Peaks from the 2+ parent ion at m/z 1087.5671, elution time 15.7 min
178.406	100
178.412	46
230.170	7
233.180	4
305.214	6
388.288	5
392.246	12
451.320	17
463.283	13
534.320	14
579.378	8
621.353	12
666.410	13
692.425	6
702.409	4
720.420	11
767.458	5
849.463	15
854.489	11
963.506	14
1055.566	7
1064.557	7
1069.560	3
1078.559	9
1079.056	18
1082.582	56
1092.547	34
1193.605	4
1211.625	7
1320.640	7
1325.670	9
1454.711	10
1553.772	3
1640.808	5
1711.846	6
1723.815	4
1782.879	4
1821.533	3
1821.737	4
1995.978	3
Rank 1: [TMTpro]-SAASVENEPMSTSQK[TMTpro]
Certainty: near certain, 99%
Chemical formula: C78[13C]14H154N20[15N]4O33S | Theoretical neutral mass: 2173.1182 Da | Precursor error: +0.7 ppm | Protein: Very large A-kinase anchor protein (CRYBG3, Q68DQ2) | Order not fixed by the main ion series: P9-M10
Annotated peaks: {"1082.582": "y7", "1092.547": "b8", "1079.056": "p-NH3++", "451.320": "y1", "849.463": "b6", "534.320": "b3", "963.506": "b7", "463.283": "b2", "666.410": "y3", "621.353": "b4", "392.246": "b1", "720.420": "b5", "854.489": "y5", "1454.711": "y10", "1078.559": "p-H2O++", "1325.670": "y9", "579.378": "y2", "1211.625": "y8", "1064.557": "a8", "1320.640": "b10", "692.425": "a5", "305.214": "intact tag", "1711.846": "y13", "1640.808": "y12", "767.458": "y4", "702.409": "b5-H2O", "1723.815": "b14", "1782.879": "y14", "1193.605": "y8-H2O", "1553.772": "y11"}

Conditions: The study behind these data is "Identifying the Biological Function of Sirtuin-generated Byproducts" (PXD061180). In terms of species, the sample is from Homo sapiens. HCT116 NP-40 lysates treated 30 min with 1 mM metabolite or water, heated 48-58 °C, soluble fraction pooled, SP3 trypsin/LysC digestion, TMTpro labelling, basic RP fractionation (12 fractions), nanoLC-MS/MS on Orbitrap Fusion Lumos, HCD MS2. Experimental condition: strain: HCT116; material: cell lysate; extract: soluble fraction after 48-58 °C heat gradient; multiplexed treatments: water control, O-acetyl-ADP-ribose, ADP-ribose, nicotinamide, NAD, AMP (1 mM each). Protease used: trypsin. Acquired on Orbitrap Fusion Lumos with HCD.